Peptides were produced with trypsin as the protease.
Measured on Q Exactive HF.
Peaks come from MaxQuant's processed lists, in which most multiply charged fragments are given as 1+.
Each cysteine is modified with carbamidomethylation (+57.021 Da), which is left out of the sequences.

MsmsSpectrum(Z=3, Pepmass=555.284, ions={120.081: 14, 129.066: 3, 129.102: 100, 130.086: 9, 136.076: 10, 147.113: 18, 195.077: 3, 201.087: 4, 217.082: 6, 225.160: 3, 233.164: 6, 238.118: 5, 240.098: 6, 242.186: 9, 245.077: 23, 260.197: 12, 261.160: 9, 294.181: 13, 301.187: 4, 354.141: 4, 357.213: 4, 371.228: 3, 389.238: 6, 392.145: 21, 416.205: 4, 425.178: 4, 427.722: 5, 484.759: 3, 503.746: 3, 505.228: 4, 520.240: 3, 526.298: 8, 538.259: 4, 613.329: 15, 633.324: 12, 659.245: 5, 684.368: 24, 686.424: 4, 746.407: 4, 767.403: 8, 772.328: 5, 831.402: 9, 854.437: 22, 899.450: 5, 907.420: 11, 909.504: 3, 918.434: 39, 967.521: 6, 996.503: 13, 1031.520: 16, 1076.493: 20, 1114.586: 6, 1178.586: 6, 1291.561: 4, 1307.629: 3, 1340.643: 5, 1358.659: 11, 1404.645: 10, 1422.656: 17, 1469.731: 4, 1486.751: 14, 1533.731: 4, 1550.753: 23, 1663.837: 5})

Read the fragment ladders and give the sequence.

The precursor's neutral mass is 1662.830 Da, given m/z 555.284 and charge 3+.

y ions read from the C-terminal end; the starting point is water plus a proton (19.018):
y1 147.113: +128.095 = K
y2 260.197: +113.084 = L/I
y3 389.238: +129.041 = E
y4 526.298: +137.060 = H
y5 613.329: +87.031 = S
y6 684.368: +71.039 = A
y7 831.402: +147.034 = M(+15.99)
y8 918.434: +87.032 = S
y9 1031.520: +113.086 = L/I
y10 1178.586: +147.066 = F
y11 1307.629: +129.043 = E
y12 1422.656: +115.027 = D
y13 1550.753: +128.097 = K
Step from the final y ion to the whole peptide (MH+): 113.08 = L/I

Series: b; read from: N-terminus; start: a proton (1.007):
b2 242.186: +241.179 = possibly K + L/I
b3 357.213: +115.027 = D
b5 633.324: +276.111 = possibly E + F
b6 746.407: +113.083 = L/I
b? 1404.645: +658.238 = an unassigned stretch
From: last b ion; to: whole peptide (MH+ - H2O); difference: 241.18 = possibly K + L/I

Sequence matched: LKDEFLSM(+15.99)ASHELK (theoretical mass 1662.829 Da). Caveat: nothing in these steps tells L from I.

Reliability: very high
Peak identities:
147.113: y1 +K
260.197: y2 +L
389.238: y3 +E
526.298: y4 +H
613.329: y5 +S
684.368: y6 +A
831.402: y7 +M(+15.99)
416.205: y7^2
918.434: y8 +S
1031.520: y9 +L
1178.586: y10 +F
1307.629: y11 +E
1422.656: y12 +D
1550.753: y13 +K
242.186: b2 +LK
357.213: b3 +D
633.324: b5 +EF
746.407: b6 +L
1404.645: b12
129.102: y1-H2O
130.086: y1-NH3
371.228: y3-H2O
767.403: y7-CH4SO
854.437: y8-CH4SO
967.521: y9-CH4SO
1114.586: y10-CH4SO
1358.659: y12-CH4SO
1486.751: y13-CH4SO
1533.731: y13-NH3
225.160: b2-NH3
1340.643: b12-CH4SO
1663.837: p
217.082: int DE-CO
233.164: int FL-CO
245.077: int DE
261.160: int FL
354.141: int SHE
392.145: int DEF
425.178: int ASHE
505.228: int DEFL
520.240: int KDEF
120.081: F immonium